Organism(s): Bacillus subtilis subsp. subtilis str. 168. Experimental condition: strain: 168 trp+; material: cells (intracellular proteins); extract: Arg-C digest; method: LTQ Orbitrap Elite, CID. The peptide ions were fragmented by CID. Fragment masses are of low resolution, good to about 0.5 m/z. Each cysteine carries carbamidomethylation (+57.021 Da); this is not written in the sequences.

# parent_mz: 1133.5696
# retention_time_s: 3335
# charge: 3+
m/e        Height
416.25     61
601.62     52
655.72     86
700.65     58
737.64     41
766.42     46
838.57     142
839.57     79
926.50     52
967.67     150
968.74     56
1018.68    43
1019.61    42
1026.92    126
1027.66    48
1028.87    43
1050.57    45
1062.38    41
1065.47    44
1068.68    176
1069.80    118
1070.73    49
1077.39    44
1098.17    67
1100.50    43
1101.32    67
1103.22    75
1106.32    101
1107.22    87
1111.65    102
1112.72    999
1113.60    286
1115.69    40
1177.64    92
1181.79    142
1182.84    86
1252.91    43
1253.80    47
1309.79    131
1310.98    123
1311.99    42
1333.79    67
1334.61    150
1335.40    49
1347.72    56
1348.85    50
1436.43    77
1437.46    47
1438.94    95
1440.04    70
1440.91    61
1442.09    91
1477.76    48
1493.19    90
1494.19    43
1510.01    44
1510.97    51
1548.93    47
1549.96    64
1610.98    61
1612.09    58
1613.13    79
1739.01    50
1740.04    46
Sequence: GLEM[Oxidation]ASKNSQDGISLIQTAEGALTETHAILQR
ID confidence: 99%
Calculated mass: 3397.7147 Da
Precursor error: -8.2 ppm
Intensity explained: 44%
From protein: Flagellin (hag, P02968)
Protein's organism: Bacillus subtilis
Peak labels:
m/z 416.25: y3
m/z 655.72: y12^2+ or y18^3+
m/z 737.64: y6
m/z 838.57: y7
m/z 839.57: y7 M+1
m/z 967.67: y8
m/z 968.74: y8 M+1
m/z 1026.92: y19^2+
m/z 1068.68: y9
m/z 1069.80: y9 M+1
m/z 1111.65: y21^2+
m/z 1177.64: b11
m/z 1181.79: y10
m/z 1182.84: y10 M+1
m/z 1252.91: y11
m/z 1309.79: y12
m/z 1310.98: y12 M+1
m/z 1333.79: y25^2+
m/z 1347.72: b13
m/z 1348.85: b13 M+1
m/z 1438.94: y13
m/z 1440.04: y13 M+1
m/z 1510.01: y14
m/z 1510.97: y14 M+1
m/z 1548.93: b30^2+
m/z 1610.98: y15
m/z 1612.09: y15 M+1
m/z 1613.13: b31^2+
m/z 1739.01: y16
m/z 1740.04: y16 M+1